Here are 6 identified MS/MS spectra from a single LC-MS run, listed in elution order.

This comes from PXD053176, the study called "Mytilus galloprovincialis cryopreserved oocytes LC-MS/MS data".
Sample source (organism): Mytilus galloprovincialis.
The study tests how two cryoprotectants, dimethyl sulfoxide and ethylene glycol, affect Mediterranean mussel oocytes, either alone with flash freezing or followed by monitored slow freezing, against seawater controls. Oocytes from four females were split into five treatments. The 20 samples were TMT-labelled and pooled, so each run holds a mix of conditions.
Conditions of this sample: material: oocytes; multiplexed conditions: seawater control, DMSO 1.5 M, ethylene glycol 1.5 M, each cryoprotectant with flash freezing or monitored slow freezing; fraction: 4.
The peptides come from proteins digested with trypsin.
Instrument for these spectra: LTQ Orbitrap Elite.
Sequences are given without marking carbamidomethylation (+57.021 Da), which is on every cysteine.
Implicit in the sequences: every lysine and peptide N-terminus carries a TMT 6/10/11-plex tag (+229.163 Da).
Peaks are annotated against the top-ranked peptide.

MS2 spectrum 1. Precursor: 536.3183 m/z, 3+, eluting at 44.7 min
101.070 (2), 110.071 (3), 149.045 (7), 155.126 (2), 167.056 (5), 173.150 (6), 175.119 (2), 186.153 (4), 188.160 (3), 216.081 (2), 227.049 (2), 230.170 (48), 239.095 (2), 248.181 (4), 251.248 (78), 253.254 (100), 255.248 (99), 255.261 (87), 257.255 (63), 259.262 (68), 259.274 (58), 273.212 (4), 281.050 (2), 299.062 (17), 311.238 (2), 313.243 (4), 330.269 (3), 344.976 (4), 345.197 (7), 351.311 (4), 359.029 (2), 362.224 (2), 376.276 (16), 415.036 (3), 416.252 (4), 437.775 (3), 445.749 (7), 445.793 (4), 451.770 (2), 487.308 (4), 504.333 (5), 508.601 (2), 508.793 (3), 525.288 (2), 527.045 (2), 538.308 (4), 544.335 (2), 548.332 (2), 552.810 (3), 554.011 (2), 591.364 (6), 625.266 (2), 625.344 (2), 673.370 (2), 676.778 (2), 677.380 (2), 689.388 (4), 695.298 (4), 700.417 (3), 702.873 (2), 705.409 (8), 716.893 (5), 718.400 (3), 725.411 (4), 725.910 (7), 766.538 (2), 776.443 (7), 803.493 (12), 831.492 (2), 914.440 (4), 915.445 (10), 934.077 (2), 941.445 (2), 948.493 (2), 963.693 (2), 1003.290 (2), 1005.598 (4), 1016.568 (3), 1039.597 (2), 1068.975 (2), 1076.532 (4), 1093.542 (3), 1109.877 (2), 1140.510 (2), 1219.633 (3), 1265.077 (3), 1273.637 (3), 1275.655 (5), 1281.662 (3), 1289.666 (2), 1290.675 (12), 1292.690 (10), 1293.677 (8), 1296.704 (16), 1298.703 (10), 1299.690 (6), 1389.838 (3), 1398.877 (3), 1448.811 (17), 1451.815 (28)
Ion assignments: cleaved tag (230.170), y1 (376.276), a3 (803.493), y4 (705.409), b1 (345.197), y5 (776.443), y3 (591.364), y2 (504.333), b3++ (416.252), y2-NH3 (487.308), b5++ (508.793), b5 (1016.568), b3 (831.492), b4++ (451.770), immonium Q (101.070)
Best candidate: DKEANSQK
Estimated confidence: 0.90
Molecular formula: C60[13C]12H122N15[15N]3O22; Error: +2.2 ppm; Matched intensity: 13%; Protein's organism: Mytilus galloprovincialis; Precursor neutral mass: 1605.933 Da

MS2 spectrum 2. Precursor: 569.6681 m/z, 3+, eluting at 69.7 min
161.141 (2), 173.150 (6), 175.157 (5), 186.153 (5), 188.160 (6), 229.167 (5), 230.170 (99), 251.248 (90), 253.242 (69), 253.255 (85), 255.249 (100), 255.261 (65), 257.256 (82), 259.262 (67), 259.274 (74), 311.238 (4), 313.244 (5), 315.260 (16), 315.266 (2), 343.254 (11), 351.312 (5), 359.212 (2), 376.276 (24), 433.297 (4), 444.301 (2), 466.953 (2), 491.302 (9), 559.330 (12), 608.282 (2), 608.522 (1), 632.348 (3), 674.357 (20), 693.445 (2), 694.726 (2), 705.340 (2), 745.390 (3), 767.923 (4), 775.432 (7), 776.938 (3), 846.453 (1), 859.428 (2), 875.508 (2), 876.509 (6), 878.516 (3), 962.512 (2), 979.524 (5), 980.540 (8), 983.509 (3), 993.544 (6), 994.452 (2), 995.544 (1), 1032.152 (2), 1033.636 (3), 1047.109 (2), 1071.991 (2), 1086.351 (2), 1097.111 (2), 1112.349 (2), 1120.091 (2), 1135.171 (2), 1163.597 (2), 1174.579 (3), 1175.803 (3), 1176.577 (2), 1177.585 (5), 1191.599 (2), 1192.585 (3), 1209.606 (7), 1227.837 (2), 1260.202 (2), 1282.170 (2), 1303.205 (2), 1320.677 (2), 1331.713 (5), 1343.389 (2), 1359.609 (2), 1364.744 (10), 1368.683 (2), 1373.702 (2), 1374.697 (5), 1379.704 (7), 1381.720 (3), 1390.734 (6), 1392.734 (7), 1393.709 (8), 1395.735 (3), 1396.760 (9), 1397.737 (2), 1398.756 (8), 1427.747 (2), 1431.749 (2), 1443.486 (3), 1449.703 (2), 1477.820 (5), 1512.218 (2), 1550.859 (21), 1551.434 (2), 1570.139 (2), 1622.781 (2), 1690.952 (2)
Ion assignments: cleaved tag (230.170), y1 (376.276), b4 (674.357), a1 (315.260), b3 (559.330), b1 (343.254), y8 (1364.744), y2 (491.302), b8 (1331.713), y7++ (632.348), y5 (1033.636), b5 (745.390), b6 (859.428), b2 (444.301)
Best candidate: ITDDANKDK
Estimated confidence: 0.90
Molecular formula: C65[13C]12H130N15[15N]3O24; Error: +0.3 ppm; Matched intensity: 19%; Protein's organism: Mytilus galloprovincialis; Precursor neutral mass: 1705.982 Da

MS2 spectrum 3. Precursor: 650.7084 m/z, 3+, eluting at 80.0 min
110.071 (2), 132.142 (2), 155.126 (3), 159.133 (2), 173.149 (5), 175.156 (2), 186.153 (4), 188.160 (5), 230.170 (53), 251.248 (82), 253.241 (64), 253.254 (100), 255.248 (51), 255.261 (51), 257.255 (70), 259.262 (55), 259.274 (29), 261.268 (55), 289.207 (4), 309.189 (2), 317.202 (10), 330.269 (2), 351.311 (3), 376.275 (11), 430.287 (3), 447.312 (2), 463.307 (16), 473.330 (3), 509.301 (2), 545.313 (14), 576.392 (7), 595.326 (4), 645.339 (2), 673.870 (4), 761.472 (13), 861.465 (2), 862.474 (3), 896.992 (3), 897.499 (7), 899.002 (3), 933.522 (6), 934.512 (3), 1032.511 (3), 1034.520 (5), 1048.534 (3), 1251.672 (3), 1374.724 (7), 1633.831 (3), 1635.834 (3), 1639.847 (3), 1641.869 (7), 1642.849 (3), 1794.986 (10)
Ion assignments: cleaved tag (230.170), y2 (463.307), b3 (545.313), y5 (761.472), y1 (376.275), b1 (317.202), y3 (576.392), b9 (1374.724), y7 (933.522), b7++ (595.326), a1 (289.207), b2 (430.287), b5++ (509.301)
Best candidate: SIDKDGDGQISK
Estimated confidence: 0.90
Molecular formula: C75[13C]12H147N18[15N]3O28; Error: -0.2 ppm; Matched intensity: 19%; Protein's organism: Mytilus galloprovincialis; Precursor neutral mass: 1949.103 Da

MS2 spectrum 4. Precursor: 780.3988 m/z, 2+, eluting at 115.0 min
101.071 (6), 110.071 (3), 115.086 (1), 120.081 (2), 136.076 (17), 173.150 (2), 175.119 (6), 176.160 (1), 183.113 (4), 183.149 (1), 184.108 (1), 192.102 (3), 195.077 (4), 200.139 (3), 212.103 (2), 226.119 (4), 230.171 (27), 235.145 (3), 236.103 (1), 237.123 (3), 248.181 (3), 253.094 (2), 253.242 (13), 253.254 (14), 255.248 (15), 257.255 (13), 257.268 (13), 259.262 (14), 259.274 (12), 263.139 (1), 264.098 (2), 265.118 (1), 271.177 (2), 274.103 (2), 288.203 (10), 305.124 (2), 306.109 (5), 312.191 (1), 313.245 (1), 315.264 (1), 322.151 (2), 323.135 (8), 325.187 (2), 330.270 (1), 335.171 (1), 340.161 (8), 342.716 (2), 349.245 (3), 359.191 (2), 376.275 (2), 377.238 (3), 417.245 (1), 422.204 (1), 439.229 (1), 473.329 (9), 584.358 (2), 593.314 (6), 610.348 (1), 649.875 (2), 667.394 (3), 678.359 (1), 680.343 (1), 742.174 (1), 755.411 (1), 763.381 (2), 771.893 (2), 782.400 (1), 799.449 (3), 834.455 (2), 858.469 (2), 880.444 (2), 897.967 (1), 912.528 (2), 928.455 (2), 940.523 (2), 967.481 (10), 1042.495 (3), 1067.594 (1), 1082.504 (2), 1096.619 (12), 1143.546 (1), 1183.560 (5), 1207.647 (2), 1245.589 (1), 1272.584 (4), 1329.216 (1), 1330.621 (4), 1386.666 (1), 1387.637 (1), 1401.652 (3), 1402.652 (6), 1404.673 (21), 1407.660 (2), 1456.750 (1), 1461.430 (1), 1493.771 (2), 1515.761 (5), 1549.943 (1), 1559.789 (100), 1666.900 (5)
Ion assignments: p (1559.789), cleaved tag (230.171), y8 (967.481), y2 (288.203), b3 (593.314), y1 (175.119), y10 (1183.560), b9 (1272.584), a1 (349.245), b7 (1042.495), b1 (377.238), y2-NH3 (271.177), b6 (928.455), y9 (1082.504), y7 (880.444), immonium F (120.081), p-NH3++ (771.893), b5-H2O (763.381), b4 (680.343), b8 (1143.546), y3 (417.245)
Best candidate: FTDSTFNTEIR
Estimated confidence: 0.90
Molecular formula: C66[13C]4H107N16[15N]O23; Error: +0.0 ppm; Matched intensity: 38%; Precursor neutral mass: 1558.783 Da

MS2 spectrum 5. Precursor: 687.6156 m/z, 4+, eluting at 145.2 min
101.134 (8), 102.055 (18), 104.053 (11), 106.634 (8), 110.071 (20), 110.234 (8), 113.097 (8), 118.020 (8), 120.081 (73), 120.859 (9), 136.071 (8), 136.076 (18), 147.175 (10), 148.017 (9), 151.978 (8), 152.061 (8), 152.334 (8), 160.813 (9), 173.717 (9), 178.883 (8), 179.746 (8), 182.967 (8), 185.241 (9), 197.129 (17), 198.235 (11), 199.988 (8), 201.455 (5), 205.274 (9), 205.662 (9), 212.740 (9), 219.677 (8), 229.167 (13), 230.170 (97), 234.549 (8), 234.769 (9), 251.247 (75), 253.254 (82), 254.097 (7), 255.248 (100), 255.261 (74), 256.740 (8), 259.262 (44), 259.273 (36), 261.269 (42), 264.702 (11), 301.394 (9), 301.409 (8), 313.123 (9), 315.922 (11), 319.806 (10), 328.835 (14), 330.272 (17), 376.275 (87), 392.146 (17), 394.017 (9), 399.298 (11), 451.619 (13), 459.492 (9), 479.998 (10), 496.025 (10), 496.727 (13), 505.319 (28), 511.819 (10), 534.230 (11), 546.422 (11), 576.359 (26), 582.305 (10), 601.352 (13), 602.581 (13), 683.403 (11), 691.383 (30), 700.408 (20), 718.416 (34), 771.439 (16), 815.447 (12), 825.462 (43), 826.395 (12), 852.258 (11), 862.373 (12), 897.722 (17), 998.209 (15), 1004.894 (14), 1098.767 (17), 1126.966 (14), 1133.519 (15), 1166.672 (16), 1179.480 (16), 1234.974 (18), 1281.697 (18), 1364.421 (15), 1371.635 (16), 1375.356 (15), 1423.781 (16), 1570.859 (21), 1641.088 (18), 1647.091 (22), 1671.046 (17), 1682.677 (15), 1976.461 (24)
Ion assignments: cleaved tag (230.170), y1 (376.275), immonium F (120.081), b10++ (825.462), b8++ (718.416), y4 (691.383), y2 (505.319), y3 (576.359), immonium E (102.055), immonium Y (136.076), immonium M (104.053)
Best candidate: INKETLYDVDFEMDAEK
Estimated confidence: 0.90
Molecular formula: C114[13C]12H198N23[15N]3O39S; Error: -0.4 ppm; Matched intensity: 25%; Protein's organism: Mytilus galloprovincialis; Precursor neutral mass: 2746.433 Da

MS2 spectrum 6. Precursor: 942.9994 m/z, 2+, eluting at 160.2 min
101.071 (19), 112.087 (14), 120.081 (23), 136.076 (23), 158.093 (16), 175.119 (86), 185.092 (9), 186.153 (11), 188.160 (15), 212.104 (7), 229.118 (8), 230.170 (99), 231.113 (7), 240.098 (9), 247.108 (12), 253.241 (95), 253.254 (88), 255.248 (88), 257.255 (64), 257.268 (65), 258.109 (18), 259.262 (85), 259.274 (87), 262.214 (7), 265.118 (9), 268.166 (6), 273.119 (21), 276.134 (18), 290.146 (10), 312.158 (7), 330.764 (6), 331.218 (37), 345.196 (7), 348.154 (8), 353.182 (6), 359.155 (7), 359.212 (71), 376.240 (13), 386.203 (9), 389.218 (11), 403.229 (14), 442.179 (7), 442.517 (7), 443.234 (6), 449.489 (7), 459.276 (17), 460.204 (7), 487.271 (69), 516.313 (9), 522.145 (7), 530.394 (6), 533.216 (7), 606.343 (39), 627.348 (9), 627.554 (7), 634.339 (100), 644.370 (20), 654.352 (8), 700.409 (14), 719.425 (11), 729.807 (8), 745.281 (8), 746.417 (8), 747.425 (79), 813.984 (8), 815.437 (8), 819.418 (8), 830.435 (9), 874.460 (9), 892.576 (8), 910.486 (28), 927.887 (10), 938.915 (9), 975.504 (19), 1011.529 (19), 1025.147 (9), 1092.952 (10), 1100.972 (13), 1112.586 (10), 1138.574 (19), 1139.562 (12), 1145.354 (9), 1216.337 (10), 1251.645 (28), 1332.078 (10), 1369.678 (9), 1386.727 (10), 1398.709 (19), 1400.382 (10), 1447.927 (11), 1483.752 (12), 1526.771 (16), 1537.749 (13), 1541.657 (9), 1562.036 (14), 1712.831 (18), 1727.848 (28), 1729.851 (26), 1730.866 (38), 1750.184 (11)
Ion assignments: b3 (634.339), cleaved tag (230.170), y1 (175.119), b4 (747.425), b1 (359.212), b2 (487.271), a3 (606.343), a1 (331.218), y10 (1251.645), b5 (910.486), immonium Y (136.076), immonium F (120.081), y2-NH3 (273.119), y5 (644.370), y8 (975.504), b6 (1011.529), y11 (1398.709), immonium Q (101.071), y9 (1138.574), a2 (459.276), y1-NH3 (158.093), y12 (1526.771), y3 (403.229), immonium R-NH3 (112.087), a4 (719.425), internal-QFL (389.218), y2 (290.146), b7 (1112.586), y4 (516.313), b9 (1369.678), y5-NH3 (627.348), y3-NH3 (386.203), y7 (874.460), internal-TEQ (359.155), internal-TTEQ (460.204)
Best candidate: EQFLYTTEQLLDR
Estimated confidence: 0.99
Molecular formula: C82[13C]4H134N19[15N]O27; Error: +0.6 ppm; Matched intensity: 46%; Protein's organism: Mytilus galloprovincialis; Precursor neutral mass: 1883.984 Da